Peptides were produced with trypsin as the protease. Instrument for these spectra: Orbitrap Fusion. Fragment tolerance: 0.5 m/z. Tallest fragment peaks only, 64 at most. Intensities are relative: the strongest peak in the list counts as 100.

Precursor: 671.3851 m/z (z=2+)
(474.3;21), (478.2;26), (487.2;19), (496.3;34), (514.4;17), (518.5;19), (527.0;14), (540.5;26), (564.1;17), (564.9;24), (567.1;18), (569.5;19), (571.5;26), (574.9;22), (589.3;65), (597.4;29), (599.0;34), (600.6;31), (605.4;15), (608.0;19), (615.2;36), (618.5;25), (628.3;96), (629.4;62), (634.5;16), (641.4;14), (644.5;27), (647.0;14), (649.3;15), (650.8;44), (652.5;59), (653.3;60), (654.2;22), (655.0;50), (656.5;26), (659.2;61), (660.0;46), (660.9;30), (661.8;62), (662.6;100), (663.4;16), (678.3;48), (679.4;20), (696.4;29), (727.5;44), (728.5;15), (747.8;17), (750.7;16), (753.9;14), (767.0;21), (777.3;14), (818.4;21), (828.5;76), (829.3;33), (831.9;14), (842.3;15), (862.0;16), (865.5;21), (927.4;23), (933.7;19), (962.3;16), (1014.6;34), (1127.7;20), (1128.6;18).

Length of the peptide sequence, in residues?
Its length is 13 residues.

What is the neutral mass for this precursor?
First m/z − 1.00728, then × 2: 1340.756 Da.

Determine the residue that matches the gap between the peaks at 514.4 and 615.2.
The peaks are 100.8 apart, matching threonine (T) with residue mass 101.0.

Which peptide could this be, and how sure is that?
#1 TILSVTVPEPTGK	high

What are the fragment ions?
496.3 (b5-H2O) | 514.4 (b5) | 597.4 (b6-H2O) | 615.2 (b6) | 628.3 (y6) | 662.6 (p-H2O 2+) | 696.4 (b7-H2O) | 727.5 (y7) | 728.5 (y7 iso1) | 828.5 (y8) | 829.3 (y8 iso1) | 927.4 (y9) | 1014.6 (y10) | 1127.7 (y11) | 1128.6 (y11 iso1)

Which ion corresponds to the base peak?
That peak, m/z 662.6, is p-H2O 2+: the whole peptide after loss of water.